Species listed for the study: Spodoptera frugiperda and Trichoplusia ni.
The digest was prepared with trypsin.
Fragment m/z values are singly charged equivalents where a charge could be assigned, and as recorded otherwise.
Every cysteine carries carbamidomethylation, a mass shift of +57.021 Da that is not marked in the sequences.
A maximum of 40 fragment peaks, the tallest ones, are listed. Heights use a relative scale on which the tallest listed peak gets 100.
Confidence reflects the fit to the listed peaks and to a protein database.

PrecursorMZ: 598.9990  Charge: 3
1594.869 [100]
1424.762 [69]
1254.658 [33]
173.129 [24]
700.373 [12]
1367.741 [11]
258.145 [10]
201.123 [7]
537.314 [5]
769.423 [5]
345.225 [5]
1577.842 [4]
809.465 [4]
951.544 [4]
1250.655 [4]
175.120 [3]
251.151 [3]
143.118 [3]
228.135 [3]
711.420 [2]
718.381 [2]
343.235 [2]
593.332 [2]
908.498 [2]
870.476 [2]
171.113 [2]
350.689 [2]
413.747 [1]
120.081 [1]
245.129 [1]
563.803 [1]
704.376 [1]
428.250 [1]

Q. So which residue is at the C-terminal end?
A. R = arginine.

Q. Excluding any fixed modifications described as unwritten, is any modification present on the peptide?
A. The answer is no.

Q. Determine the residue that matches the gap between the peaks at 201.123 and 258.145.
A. The spacing of 57.022 matches glycine (G), whose residue mass is 57.021.

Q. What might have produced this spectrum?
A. SIGLGLGANGEPLRDVAR
Posterior probability: 99%

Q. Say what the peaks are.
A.
ion	m/z
y16	1594.87
y14	1424.76
y12	1254.66
a2	173.13
y13	1367.74
b3	258.15
b2	201.12
y15++	769.42
y3	345.23
y16-NH3	1577.84
y7-NH3	809.47
y1	175.12
int. IG-CO	143.12
int. GLG	228.14
y6-H2O	711.42
int. IG	171.11
y7++	413.75
y10++	563.80
y14-NH3++	704.38
b5	428.25

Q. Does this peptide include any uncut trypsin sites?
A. Missed after R14; count 1.

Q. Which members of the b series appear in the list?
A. b2, b3 and b5.

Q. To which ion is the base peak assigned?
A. m/z 1594.869 is labelled y16, which refers to the last 16 residues (GLGLGANGEPLRDVAR), charge 1+.

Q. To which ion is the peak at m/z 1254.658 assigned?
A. Peak at m/z 1254.658, assigned y12: the last 12 residues (GANGEPLRDVAR), charge 1+.